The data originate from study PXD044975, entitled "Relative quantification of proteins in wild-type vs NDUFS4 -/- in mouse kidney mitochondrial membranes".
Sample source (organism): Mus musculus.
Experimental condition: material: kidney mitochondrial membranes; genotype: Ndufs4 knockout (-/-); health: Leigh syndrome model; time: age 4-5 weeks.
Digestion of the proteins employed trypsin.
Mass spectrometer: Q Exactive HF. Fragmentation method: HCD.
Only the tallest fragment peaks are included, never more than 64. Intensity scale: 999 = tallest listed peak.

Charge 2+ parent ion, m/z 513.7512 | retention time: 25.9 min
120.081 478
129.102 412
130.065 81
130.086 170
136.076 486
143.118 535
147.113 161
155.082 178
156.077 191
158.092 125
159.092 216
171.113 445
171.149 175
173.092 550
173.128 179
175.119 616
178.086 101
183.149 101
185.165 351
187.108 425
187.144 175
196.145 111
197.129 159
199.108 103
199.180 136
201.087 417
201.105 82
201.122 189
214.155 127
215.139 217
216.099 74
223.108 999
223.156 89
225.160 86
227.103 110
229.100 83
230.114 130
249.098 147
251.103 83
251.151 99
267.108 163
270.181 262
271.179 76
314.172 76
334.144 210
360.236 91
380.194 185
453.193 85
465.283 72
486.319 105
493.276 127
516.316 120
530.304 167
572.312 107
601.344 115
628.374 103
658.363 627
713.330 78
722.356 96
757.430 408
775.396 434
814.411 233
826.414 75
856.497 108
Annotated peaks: y3 334.144, y6 713.330, y7 826.414, b2 201.087, b3 314.172, y4-18 453.193, y4-18^2 227.103, a2 173.092
Best hit: AELIEHPMS, probability 0.30
Neutral mass: 1025.488 Da